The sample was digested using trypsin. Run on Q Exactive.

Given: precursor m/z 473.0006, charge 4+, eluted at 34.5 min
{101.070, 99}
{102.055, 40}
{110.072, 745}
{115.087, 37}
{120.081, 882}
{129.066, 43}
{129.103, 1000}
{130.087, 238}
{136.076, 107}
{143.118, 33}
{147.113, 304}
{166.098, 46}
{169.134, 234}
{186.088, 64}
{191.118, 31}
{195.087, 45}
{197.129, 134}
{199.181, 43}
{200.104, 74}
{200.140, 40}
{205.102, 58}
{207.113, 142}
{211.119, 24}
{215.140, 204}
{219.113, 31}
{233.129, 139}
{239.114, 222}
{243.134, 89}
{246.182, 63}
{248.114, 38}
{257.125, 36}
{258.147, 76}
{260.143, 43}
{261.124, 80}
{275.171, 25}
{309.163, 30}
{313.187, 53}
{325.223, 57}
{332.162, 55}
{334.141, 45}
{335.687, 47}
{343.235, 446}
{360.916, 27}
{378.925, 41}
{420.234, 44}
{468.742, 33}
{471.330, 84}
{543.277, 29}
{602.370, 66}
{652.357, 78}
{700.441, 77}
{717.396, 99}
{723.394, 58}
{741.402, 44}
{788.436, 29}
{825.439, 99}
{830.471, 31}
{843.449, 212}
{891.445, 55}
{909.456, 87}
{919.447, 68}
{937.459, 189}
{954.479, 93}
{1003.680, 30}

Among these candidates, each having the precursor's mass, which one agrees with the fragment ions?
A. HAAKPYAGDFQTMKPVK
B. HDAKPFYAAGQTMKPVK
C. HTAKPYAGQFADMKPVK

C, peptide HTAKPYAGQFADMKPVK. Matched b and y ions by option: 5 for A, 5 for B and 9 for C.

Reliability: 0.99
Matched peaks:
Imm-Q: 101.070
Imm-H: 110.072
Imm-F: 120.081
internal AG: 129.066
y1-H2O+: 129.103
y1-NH3+: 130.087
Imm-Y: 136.076
y1+: 147.113
internal PV-CO: 169.134
internal GQ: 186.088
internal FA-CO: 191.118
internal PV: 197.129
internal AK: 200.140
a2+: 211.119
internal FA: 219.113
internal PY-CO: 233.129
b2+: 239.114
y2+: 246.182
internal AGQ: 257.125
internal MK: 260.143
internal PY: 261.124
y3-H2O+: 325.223
internal PYA: 332.162
internal FAD: 334.141
y3+: 343.235
b4-H2O+: 420.234
p-NH3++++: 468.742
y4+: 471.330
y5+: 602.370
y6+: 717.396
y7+: 788.436
b9-NH3+: 937.459
b9+: 954.479